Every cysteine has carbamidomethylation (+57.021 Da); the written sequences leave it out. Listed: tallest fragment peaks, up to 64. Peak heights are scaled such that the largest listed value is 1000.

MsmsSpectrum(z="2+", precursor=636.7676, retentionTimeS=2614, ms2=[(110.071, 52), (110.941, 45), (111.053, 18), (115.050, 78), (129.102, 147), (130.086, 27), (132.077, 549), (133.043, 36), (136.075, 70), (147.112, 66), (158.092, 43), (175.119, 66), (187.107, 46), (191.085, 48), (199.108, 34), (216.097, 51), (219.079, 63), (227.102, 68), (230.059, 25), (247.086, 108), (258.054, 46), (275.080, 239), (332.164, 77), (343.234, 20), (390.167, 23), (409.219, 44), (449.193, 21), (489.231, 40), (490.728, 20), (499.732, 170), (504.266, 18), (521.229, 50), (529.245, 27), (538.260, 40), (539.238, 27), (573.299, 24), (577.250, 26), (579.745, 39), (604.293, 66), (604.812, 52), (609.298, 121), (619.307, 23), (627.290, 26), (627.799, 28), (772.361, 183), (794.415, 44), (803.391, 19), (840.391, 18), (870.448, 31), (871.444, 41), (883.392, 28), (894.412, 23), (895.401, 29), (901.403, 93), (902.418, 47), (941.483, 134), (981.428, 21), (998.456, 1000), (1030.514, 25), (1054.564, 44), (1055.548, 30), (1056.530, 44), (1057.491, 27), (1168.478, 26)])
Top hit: NCPEYAEAYR
Probability: 99%
Competing matches: none close
Formula: C54H77N15O19S | Intensity explained: 52% | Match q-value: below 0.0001 | Residues whose order the peaks leave open: A8-Y9
Fragment assignments: 133.043 [C(cam) immonium], 136.075 [Y immonium], 158.092 [y(1)-17], 175.119 [y(1)], 199.108 [internal PE-28], 227.102 [internal PE], 247.086 [a(2)], 258.054 [b(2)-17], 275.080 [b(2)], 390.167 [internal PEY], 409.219 [y(3)], 490.728 [y(8)-18(2+)], 499.732 [y(8)(2+)], 538.260 [y(4)], 579.745 [y(9)(2+)], 609.298 [y(5)], 772.361 [y(6)], 883.392 [y(7)-18], 901.403 [y(7)], 981.428 [y(8)-17], 998.456 [y(8)]

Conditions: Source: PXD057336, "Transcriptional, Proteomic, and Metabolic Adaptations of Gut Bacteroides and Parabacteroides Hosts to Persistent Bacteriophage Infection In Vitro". Protein digestion was performed with trypsin. Instrument used: Orbitrap Exploris 480. Fragmentation used: HCD.